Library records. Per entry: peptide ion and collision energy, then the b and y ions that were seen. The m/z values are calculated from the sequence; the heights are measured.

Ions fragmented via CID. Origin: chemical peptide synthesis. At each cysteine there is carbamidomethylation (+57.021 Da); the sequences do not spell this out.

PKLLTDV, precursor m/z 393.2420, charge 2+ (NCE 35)
118.086 40 y1
226.155 100 b2
233.113 180 y2
334.703 999 b6^2
339.239 60 b3
447.245 20 y4
452.323 170 b4
553.371 160 b5
560.329 80 y5
668.398 230 b6
688.424 90 y6

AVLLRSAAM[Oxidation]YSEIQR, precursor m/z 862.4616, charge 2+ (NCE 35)
284.197 108 b3
303.178 81 y2
397.281 81 b4
416.262 999 y3
465.266 54 b9^2
471.721 135 y7^2
507.240 54 y8^2
545.304 216 y4
546.797 189 b10^2
553.382 459 b5
586.274 54 y10^2
590.313 81 b11^2
632.336 459 y5
640.414 270 b6
654.834 81 b12^2
664.325 81 y11^2
711.451 270 b7
720.867 135 y12^2
775.406 108 b14^2
777.409 297 y13^2
782.488 351 b8
795.400 621 y6
826.943 216 y14^2
929.524 270 b9
942.435 162 y7
1013.472 297 y8
1084.509 243 y9
1092.587 297 b10
1171.541 702 y10
1179.619 216 b11
1308.662 891 b12
1421.746 243 b13
1549.804 405 b14

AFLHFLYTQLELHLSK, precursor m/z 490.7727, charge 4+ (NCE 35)
219.113 70 b2
242.648 30 y4^2
299.190 30 y5^2
347.229 20 y3
356.873 70 y9^3
363.711 20 y6^2
365.208 60 b6^2
411.228 50 y10^3
420.253 70 y7^2
446.739 40 b7^2
469.256 50 b4
484.288 70 y4
534.806 160 y9^2
543.631 30 y13^3
561.293 20 b9^2
576.315 100 b14^3
581.326 999 y14^3
597.372 20 y5
605.326 20 b15^3
616.324 150 b5
617.835 40 b10^2
630.349 150 y15^3
672.880 20 y11^2
726.414 10 y6
729.408 30 b6
738.898 10 b12^2
746.414 40 y12^2
839.499 10 y7
892.472 20 b7

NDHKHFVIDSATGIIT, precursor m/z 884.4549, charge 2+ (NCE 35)
367.136 20 b3
495.231 10 b4
504.303 20 y5
597.289 20 b10^2
632.290 10 b5
662.372 40 y7
683.331 30 b12^2
701.390 20 y13^2
711.842 50 b13^2
768.384 769 b14^2
769.920 140 y14^2
777.399 30 y8
779.358 40 b6
824.926 999 b15^2
827.433 20 y15^2
991.511 100 b8
1106.538 160 b9
1193.570 10 b10
1264.607 40 b11
1273.679 20 y12

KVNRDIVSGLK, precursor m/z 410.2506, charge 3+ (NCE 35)
147.113 20 y1
307.174 20 b5^2
363.716 10 b6^2
404.250 999 y4
485.277 50 b9^2
501.291 100 y9^2
503.319 20 y5
541.819 70 b10^2
550.825 170 y10^2
616.403 20 y6

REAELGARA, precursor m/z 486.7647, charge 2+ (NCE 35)
286.151 69 b2
317.193 34 y3
328.672 103 b6^2
357.188 207 b3
374.215 413 y4
442.241 999 b8^2
599.315 138 b5
616.341 69 y6
656.336 241 b6
687.378 207 y7
727.373 207 b7
816.421 172 y8

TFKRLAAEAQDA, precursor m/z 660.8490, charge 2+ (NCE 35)
249.123 20 b2
333.140 30 y3
404.178 40 y4
459.264 30 b8^2
494.782 60 b9^2
533.220 60 y5
536.791 90 y10^2
558.812 200 b10^2
604.257 50 y6
610.325 20 y11^2
616.325 999 b11^2
646.404 40 b5
717.441 170 b6
788.378 170 y8
917.520 250 b8
944.480 50 y9
988.557 150 b9
1072.575 30 y10
1116.616 20 b10

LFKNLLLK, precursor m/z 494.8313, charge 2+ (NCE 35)
147.113 40 y1
243.686 10 y4^2
260.197 110 y2
261.160 160 b2
365.237 340 b6^2
373.281 70 y3
389.255 10 b3
421.779 10 b7^2
438.289 849 y7^2
486.365 340 y4
503.298 30 b4
600.408 390 y5
616.382 60 b5
728.503 999 y6
729.466 480 b6
842.550 210 b7
875.571 110 y7

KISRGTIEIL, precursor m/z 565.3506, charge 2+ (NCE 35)
245.186 70 y2
378.740 30 b7^2
401.245 10 y7^2
443.261 220 b8^2
485.319 370 b4
499.803 999 b9^2
542.341 90 b5
643.389 20 b6
645.382 20 y6
756.473 120 b7
885.515 200 b8
888.515 80 y8
998.599 30 b9
1001.599 80 y9

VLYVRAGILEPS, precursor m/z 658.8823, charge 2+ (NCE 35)
203.103 200 y2
213.160 20 b2
332.145 60 y3
376.223 30 b3
445.229 60 y4
475.292 30 b4
493.313 20 b9^2
552.806 100 y10^2
557.835 90 b10^2
558.313 100 y5
606.361 70 b11^2
609.348 20 y11^2
615.335 30 y6
631.393 150 b5
686.372 50 y7
702.430 40 b6
759.451 80 b7
842.473 70 y8
872.535 210 b8
941.541 60 y9
985.619 300 b9
1104.605 120 y10
1114.662 999 b10

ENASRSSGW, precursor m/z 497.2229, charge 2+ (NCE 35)
205.097 999 y1
244.093 213 b2
262.119 906 y2
296.646 13 y5^2
315.130 67 b3
340.162 13 y6^2
349.151 226 y3
366.667 107 b7^2
375.680 293 y7^2
395.178 27 b8^2
402.162 27 b4
432.702 40 y8^2
436.183 346 y4
558.263 53 b5
592.284 333 y5
645.295 40 b6
679.316 493 y6
732.327 120 b7
750.353 306 y7
789.349 360 b8
864.396 27 y8

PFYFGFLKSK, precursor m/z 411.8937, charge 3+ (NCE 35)
147.113 20 y1
234.145 110 y2
238.166 100 y4^2
245.128 250 b2
311.700 280 y5^2
340.211 110 y6^2
362.240 250 y3
475.324 490 y4
495.276 999 y8^2
500.768 20 b8^2
544.284 40 b9^2
555.260 90 b4
568.811 699 y9^2
612.282 300 b5
622.392 120 y5
679.414 430 y6
759.350 140 b6
826.482 200 y7
872.434 30 b7

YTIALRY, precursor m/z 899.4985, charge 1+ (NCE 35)
338.182 20 y2
378.202 20 b3
449.239 80 b4
451.266 10 y3
522.303 20 y4
562.324 30 b5
635.388 30 y5
718.425 390 b6
736.435 999 y6

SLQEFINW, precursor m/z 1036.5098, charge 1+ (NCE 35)
319.140 20 y2
329.182 20 b3
432.224 20 y3
458.225 70 b4
579.293 80 y4
605.293 440 b5
708.335 60 y5
718.377 999 b6
832.420 549 b7
836.394 130 y6